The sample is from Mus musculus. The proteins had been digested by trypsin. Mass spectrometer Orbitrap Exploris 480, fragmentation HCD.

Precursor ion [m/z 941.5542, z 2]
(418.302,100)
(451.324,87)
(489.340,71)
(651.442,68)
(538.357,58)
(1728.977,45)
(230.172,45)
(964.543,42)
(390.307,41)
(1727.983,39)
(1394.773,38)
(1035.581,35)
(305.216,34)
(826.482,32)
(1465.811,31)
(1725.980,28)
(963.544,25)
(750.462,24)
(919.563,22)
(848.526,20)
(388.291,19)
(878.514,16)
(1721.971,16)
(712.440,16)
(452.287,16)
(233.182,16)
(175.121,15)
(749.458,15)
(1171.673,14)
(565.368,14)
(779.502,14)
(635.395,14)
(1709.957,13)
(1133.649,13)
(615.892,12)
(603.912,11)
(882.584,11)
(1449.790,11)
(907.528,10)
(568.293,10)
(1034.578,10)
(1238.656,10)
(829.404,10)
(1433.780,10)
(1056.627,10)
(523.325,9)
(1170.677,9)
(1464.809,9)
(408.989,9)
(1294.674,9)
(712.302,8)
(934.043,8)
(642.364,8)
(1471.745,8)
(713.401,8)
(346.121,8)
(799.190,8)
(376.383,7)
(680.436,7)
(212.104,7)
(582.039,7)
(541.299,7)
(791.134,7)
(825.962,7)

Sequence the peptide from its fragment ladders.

From precursor m/z 941.5542 and charge 2+, the neutral mass comes to 1881.094 Da.

y series, read from the C-terminus, beginning at water plus a proton (19.018):
y1 451.324: +432.306 = K(+304.21)
y2 565.368: +114.044 = N
y3 712.440: +147.072 = F
y4 826.482: +114.042 = N
y5 963.544: +137.062 = H
y6 1034.578: +71.034 = A
y7 1133.649: +99.071 = V
y 1464.809: +331.160 = unidentified residues
Whole peptide (MH+) minus the last y ion: 417.29 = L/I with the terminal +304.21

b series, read from the N-terminus, starting from a proton (1.007):
b1 418.302: +417.295 = L/I with the terminal +304.21
b2 489.340: +71.038 = A
b4 749.458: +260.118 = maybe L/I + M(+15.99), or P + Y; order not shown
b5 848.526: +99.068 = V
b6 919.563: +71.037 = A
b7 1056.627: +137.064 = H
b8 1170.677: +114.050 = N
Subtract the last b ion from the whole peptide (MH+, less water): 693.41 = unidentified residues

Partial sequence: [+304.2071]-LA[260.118 Da]VAHNFNK[+304.2071]. Read L as L or I.

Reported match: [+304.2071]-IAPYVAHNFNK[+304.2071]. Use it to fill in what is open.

260.118 = PY (calculated 260.116)
Calculated mass 1881.076 Da; observed 1881.094 Da.

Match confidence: very strong
Annotation:
  305.216 tag ion
  390.307 a1
  418.302 b1
  451.324 y1
  489.340 b2
  565.368 y2
  568.293 internal-PYVAH
  712.440 y3
  749.458 b4
  826.482 y4
  848.526 b5
  919.563 b6
  963.544 y5
  1034.578 y6
  1056.627 b7
  1133.649 y7
  1170.677 b8
  1464.809 y10